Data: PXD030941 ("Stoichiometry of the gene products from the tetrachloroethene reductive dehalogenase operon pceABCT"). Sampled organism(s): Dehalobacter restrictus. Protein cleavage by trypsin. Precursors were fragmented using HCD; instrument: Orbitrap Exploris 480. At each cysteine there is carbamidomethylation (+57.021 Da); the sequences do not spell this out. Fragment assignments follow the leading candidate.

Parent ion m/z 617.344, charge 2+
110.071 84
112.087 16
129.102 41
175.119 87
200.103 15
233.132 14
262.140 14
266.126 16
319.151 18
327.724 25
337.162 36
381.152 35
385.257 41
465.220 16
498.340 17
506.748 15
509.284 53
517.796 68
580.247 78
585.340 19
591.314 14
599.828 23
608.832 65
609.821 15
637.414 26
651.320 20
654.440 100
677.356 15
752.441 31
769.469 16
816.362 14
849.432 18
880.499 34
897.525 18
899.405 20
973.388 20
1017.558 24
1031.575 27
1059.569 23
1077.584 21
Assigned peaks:
- 110.071: imm(H)
- 112.087: imm(R-NH3)
- 175.119: y1
- 200.103: b2
- 266.126: int QH
- 319.151: b3-H2O
- 327.724: y5++
- 337.162: b3
- 381.152: int HQD
- 385.257: y3
- 465.220: b4
- 509.284: y8-NH3++
- 517.796: y8++
- 580.247: b5
- 608.832: precursor-NH3++
- 637.414: y5-NH3
- 654.440: y5
- 752.441: y6-NH3
- 769.469: y6
- 849.432: b7
- 880.499: y7-NH3
- 897.525: y7
- 1017.558: y8-NH3
- 1031.575: a9
- 1059.569: b9
Interpretation: AQHQDIRPLR (0.99)
Mods: none; Formula: C52H88N20O15; Explained intensity: 77%; Observed mass: 1232.673 Da; Residues whose order the peaks leave open: A1-Q2, I6-R7, P8-L9